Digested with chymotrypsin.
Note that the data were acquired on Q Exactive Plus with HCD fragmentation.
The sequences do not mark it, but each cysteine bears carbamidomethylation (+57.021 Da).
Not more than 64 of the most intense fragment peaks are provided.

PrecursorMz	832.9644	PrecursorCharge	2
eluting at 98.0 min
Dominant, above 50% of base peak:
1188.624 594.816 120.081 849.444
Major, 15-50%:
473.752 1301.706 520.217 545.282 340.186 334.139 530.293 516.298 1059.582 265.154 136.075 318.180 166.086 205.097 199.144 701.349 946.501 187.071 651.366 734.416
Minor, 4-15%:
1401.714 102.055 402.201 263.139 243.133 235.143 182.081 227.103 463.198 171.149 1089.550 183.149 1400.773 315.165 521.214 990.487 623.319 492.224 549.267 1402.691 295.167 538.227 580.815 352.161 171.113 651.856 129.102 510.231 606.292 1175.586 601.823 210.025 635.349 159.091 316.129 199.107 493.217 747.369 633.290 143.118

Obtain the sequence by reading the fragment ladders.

Neutral precursor mass: 1663.914 Da, from m/z 832.9644 at charge 2+.

b ladder, read from the N-terminal end, beginning with a proton (1.007):
b2 199.144: +198.137 = perhaps V + V
b 635.349: +436.205 = a gap, left open
b 734.416: +99.067 = V
b 849.444: +115.028 = D
b 946.501: +97.057 = P
b 1059.582: +113.081 = L/I
b 1188.624: +129.042 = E
b 1301.706: +113.082 = L/I
b 1400.773: +99.067 = V
Gap from the last b ion to MH+ - H2O: 246.14 = possibly F + V

The steps fix [gap 198.137][gap 436.205]VDPLELV[gap 246.14], where a mass stands for residues that they leave open. Read L as L or I.

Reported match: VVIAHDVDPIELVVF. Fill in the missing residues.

VV weighs 198.137, for the gap of 198.137.
IAHD weighs 436.207, for the gap of 436.205.
VF weighs 246.137, for the gap of 246.14.
Its calculated mass is 1663.919 Da, and the precursor gives 1663.914.

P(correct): 0.99
Peak assignments:
166.09 → y1
265.15 → y2
199.14 → b2
635.35 → b6
734.42 → b7
849.44 → b8
946.50 → b9
473.75 → b9^2
1059.58 → b10
530.29 → b10^2
1188.62 → b11
594.82 → b11^2
1301.71 → b12
1400.77 → b13
171.15 → a2
243.13 → internal IE
340.19 → internal PIE
352.16 → internal HDV
102.06 → imm E
120.08 → imm F